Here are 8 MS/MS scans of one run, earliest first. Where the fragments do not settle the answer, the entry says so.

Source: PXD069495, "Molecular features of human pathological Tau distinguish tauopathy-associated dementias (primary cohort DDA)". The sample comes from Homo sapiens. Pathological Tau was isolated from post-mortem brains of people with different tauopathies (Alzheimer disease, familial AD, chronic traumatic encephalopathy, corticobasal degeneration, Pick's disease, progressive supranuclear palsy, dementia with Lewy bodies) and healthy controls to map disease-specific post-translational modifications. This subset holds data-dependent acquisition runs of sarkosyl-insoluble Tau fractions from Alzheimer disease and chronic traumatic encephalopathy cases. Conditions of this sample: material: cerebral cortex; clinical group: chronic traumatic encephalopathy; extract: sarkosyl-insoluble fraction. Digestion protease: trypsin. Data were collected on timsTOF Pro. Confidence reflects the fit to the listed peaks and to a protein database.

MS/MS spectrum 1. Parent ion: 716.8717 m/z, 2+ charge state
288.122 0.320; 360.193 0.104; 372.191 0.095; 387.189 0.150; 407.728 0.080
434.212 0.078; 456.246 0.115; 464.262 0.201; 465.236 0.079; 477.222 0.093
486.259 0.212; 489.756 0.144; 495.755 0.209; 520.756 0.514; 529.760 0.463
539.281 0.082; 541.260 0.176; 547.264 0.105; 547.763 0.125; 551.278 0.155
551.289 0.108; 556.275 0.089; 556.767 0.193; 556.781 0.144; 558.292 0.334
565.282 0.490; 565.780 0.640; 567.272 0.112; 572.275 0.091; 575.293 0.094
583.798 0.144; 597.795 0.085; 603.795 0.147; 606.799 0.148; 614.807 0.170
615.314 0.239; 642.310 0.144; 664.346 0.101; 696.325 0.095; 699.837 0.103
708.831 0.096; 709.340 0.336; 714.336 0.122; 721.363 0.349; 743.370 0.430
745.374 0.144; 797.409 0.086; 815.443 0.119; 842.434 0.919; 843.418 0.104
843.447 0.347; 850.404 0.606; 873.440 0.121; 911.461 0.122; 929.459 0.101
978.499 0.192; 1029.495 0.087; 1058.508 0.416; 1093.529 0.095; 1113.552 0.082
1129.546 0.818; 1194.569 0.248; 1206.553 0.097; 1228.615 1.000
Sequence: TKEQANAVSEAVVS (confidence 99%)
Identified fragments: 372.191 -> b7(2+); 387.189 -> int. AVSE; 465.236 -> b9(2+); 486.259 -> y5-H2O; 520.756 -> b10-H2O(2+); 529.760 -> b10(2+); 541.260 -> b5-NH3; 556.275 -> b11-H2O(2+); 556.767 -> b11-NH3(2+); 558.292 -> b5; 565.282 -> b11(2+); 565.780 -> b11(2+) 13C; 614.807 -> b12(2+); 615.314 -> b12(2+) 13C; 664.346 -> b13(2+); 743.370 -> b7; 842.434 -> b8; 911.461 -> b9-H2O; 929.459 -> b9; 1058.508 -> b10; 1129.546 -> b11; 1228.615 -> b12

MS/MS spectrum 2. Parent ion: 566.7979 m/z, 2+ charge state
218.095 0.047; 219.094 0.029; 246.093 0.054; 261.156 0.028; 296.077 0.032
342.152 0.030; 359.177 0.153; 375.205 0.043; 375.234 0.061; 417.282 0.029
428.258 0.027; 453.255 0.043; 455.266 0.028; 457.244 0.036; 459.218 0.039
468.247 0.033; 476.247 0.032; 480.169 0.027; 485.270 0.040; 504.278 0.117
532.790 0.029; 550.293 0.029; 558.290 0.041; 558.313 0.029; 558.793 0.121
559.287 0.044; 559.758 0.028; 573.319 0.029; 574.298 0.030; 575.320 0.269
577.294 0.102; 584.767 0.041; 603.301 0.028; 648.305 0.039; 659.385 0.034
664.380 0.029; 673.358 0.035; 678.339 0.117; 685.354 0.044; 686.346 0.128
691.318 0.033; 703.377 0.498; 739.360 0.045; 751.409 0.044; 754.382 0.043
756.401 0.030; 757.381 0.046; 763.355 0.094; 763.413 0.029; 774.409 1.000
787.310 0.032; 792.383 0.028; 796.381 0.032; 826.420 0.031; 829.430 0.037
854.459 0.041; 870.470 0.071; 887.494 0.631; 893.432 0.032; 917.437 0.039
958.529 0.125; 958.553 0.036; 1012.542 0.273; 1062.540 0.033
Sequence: C[Propionamide]AIAQAESLR (confidence 99%)
Identified fragments: 218.095 -> a2; 246.093 -> b2; 359.177 -> b3; 375.234 -> y3; 504.278 -> y4; 558.290 -> parent-NH3(2+); 575.320 -> y5; 685.354 -> y6-H2O; 686.346 -> y6-NH3; 703.377 -> y6; 756.401 -> y7-H2O; 757.381 -> y7-NH3; 774.409 -> y7; 870.470 -> y8-NH3; 887.494 -> y8; 958.529 -> y9

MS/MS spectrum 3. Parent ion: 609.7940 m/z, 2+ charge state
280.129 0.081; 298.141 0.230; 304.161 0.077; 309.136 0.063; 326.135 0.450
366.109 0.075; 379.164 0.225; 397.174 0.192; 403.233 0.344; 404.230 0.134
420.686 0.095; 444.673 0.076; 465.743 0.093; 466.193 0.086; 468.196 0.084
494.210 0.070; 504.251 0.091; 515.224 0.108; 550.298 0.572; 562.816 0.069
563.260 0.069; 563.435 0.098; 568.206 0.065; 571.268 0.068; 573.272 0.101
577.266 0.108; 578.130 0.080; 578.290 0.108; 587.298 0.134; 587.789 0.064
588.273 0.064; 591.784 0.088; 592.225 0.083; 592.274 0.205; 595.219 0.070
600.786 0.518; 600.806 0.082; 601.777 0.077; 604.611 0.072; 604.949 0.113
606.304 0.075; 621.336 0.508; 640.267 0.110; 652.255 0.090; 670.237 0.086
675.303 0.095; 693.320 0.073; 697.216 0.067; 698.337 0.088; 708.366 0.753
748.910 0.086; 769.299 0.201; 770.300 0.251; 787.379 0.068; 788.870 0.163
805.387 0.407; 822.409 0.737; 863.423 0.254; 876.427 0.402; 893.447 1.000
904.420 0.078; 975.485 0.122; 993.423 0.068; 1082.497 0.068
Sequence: DQ[Ammonia-loss]VANSAFVER (confidence 55%)
Identified fragments: 298.141 -> a3; 304.161 -> y2; 326.135 -> b3; 379.164 -> b4-H2O; 397.174 -> b4; 403.233 -> y3; 550.298 -> y4; 600.786 -> parent-H2O(2+); 621.336 -> y5; 652.255 -> b7-NH3; 708.366 -> y6; 805.387 -> y7-NH3; 822.409 -> y7; 876.427 -> y8-NH3; 893.447 -> y8; 975.485 -> y9-NH3

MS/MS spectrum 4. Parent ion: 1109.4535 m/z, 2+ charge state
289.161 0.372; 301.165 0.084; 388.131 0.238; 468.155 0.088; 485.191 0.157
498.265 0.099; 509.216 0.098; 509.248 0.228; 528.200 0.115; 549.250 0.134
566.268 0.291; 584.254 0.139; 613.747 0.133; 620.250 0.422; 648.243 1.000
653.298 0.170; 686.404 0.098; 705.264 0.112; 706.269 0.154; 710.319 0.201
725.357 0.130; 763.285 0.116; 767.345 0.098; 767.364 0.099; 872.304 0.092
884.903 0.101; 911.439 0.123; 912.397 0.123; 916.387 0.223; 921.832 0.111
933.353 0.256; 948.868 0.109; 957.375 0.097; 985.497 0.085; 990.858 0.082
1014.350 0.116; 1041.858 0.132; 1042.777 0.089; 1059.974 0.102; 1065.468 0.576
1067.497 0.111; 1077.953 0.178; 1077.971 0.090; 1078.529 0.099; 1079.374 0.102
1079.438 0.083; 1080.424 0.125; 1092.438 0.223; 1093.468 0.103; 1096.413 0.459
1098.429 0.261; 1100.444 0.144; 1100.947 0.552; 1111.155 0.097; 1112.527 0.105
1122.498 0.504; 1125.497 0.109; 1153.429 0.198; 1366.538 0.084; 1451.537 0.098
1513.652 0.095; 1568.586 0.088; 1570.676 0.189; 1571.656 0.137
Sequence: [Formyl]-NMGGPYGGGNYGPGGSGGSGGYGGR (confidence 75%)
Identified fragments: 289.161 -> y3; 388.131 -> b4; 468.155 -> b5-NH3; 509.248 -> y5; 549.250 -> y6-NH3; 566.268 -> y6; 620.250 -> a6; 648.243 -> b6; 653.298 -> y7; 705.264 -> b7; 710.319 -> y8; 767.345 -> y9; 933.353 -> b10; 1065.468 -> y13; 1079.374 -> b11-NH3; 1096.413 -> b11; 1100.444 -> parent-H2O(2+); 1100.947 -> parent-NH3(2+); 1122.498 -> y14; 1153.429 -> b12; 1451.537 -> b16; 1513.652 -> y18; 1570.676 -> y19

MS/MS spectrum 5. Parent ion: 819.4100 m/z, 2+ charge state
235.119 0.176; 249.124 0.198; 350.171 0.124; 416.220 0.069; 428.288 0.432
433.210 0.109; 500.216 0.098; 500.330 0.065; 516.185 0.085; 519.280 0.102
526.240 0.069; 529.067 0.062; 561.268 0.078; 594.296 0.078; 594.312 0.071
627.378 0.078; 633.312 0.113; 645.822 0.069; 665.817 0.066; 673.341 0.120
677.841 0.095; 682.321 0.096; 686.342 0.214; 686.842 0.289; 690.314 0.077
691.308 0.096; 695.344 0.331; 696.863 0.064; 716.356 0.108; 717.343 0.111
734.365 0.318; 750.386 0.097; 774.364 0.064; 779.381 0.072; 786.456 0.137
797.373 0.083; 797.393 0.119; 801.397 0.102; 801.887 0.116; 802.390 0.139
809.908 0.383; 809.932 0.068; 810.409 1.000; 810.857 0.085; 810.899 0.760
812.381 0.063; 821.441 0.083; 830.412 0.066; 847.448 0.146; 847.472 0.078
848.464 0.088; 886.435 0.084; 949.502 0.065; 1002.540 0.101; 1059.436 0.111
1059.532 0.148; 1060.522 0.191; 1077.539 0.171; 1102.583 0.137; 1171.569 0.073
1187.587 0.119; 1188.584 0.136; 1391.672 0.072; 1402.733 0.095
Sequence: TFTT[Dehydrated]QETITNAETAK (confidence 80%)
Identified fragments: 249.124 -> b2; 350.171 -> b3; 433.210 -> b4; 519.280 -> y5; 561.268 -> b5; 594.296 -> y11-H2O(2+); 633.312 -> y6; 686.342 -> y13-H2O(2+); 686.842 -> y13-NH3(2+); 690.314 -> b6; 695.344 -> y13(2+); 716.356 -> y7-H2O; 717.343 -> y7-NH3; 734.365 -> y7; 810.409 -> parent-H2O(2+); 810.899 -> parent-NH3(2+); 830.412 -> y8-NH3; 847.448 -> y8; 886.435 -> b8-H2O; 1059.532 -> y10-H2O; 1060.522 -> y10-NH3; 1077.539 -> y10; 1187.587 -> y11-H2O; 1188.584 -> y11-NH3

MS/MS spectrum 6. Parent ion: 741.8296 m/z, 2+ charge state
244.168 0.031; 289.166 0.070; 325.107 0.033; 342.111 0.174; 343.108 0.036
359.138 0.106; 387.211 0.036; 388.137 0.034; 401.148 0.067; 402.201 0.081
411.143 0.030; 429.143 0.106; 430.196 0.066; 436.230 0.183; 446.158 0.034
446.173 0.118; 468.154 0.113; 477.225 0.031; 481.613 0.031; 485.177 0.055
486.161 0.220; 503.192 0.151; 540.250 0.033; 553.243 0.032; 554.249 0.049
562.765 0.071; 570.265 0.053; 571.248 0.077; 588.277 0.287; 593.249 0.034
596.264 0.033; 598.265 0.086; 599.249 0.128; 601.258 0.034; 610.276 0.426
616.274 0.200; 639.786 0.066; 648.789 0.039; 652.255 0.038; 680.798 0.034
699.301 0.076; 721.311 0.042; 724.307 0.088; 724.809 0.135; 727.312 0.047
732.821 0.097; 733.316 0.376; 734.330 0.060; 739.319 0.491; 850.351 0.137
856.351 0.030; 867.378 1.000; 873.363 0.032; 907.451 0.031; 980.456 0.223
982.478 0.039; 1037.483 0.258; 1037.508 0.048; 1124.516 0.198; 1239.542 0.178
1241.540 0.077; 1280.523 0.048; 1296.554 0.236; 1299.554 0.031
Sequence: WGDSGIQEC[Propionamide]FNR (confidence 99%)
Identified fragments: 289.166 -> y2; 359.138 -> b3; 436.230 -> y3; 446.173 -> b4; 485.177 -> b5-H2O; 503.192 -> b5; 554.249 -> y9-NH3(2+); 562.765 -> y9(2+); 588.277 -> a6; 593.249 -> y4-NH3; 598.265 -> b6-H2O; 610.276 -> y4; 616.274 -> b6; 639.786 -> y11-H2O(2+); 648.789 -> y11(2+); 721.311 -> y5-H2O; 727.312 -> b7-NH3; 732.821 -> parent-H2O(2+); 733.316 -> parent-NH3(2+); 739.319 -> y5; 850.351 -> y6-NH3; 856.351 -> b8-NH3; 867.378 -> y6; 873.363 -> b8; 980.456 -> y7; 1037.483 -> y8; 1124.516 -> y9; 1239.542 -> y10; 1296.554 -> y11

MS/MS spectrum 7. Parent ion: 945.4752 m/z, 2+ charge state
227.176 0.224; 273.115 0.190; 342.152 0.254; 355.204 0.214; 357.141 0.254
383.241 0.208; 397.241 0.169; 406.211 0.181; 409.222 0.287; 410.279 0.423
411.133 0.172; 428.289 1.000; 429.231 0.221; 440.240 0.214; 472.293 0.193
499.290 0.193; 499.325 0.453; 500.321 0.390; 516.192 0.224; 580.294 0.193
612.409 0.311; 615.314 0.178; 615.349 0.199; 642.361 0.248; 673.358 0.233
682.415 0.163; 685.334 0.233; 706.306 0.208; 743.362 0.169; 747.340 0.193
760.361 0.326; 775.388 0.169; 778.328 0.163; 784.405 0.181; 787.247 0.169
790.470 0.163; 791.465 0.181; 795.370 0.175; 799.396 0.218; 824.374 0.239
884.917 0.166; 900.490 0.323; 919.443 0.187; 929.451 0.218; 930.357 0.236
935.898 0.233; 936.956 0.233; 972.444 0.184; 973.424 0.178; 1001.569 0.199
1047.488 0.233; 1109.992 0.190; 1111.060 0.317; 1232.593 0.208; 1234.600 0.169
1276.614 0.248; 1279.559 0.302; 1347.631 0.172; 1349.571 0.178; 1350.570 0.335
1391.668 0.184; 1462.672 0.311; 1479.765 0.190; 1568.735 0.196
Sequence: IISNAS[Formyl]C[Propionamide]TTNC[Propionamide]LAPLAK (confidence 20%); else IISNASC[Propionamide]T[Formyl]TNC[Propionamide]LAPLAK (confidence 10%); else IISNASC[Propionamide]TT[Formyl]NC[Propionamide]LAPLAK (confidence 10%)
Identified fragments, assuming the first: 227.176 -> b2; 410.279 -> y4-H2O; 428.289 -> y4; 499.290 -> b5; 499.325 -> y5; 612.409 -> y6; 900.490 -> y8; 936.956 -> parent-NH3(2+); 972.444 -> b9-H2O; 973.424 -> b9-NH3; 1391.668 -> y12; 1462.672 -> b13

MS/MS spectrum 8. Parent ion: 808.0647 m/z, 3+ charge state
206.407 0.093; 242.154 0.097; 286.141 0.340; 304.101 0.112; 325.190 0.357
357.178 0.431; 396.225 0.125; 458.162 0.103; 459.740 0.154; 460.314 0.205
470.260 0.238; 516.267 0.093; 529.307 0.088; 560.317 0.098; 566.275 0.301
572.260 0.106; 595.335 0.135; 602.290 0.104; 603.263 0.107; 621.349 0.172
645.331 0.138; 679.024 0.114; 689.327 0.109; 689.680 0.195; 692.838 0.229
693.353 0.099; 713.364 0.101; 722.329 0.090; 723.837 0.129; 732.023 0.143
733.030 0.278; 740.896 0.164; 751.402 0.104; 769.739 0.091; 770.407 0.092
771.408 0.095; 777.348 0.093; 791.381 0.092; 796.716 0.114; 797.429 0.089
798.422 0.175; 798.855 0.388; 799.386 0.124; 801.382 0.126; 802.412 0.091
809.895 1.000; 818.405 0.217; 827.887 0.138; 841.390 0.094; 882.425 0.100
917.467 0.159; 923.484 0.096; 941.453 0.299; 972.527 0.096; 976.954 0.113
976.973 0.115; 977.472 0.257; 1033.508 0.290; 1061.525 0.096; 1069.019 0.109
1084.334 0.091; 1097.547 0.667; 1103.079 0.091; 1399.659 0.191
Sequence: DLGALAQVHAEN[Deamidated]GDIVEEEQKR (confidence 85%)
Identified fragments: 286.141 -> b3; 357.178 -> b4; 470.260 -> b5; 560.317 -> y4; 602.290 -> b12-NH3(2+); 723.837 -> y12(2+); 751.402 -> b8-NH3; 801.382 -> y6-NH3; 818.405 -> y6; 827.887 -> y14(2+); 917.467 -> y7; 941.453 -> y16(2+); 976.973 -> y17(2+); 977.472 -> y17(2+) 13C; 1033.508 -> y18(2+); 1069.019 -> y19(2+); 1097.547 -> y20(2+)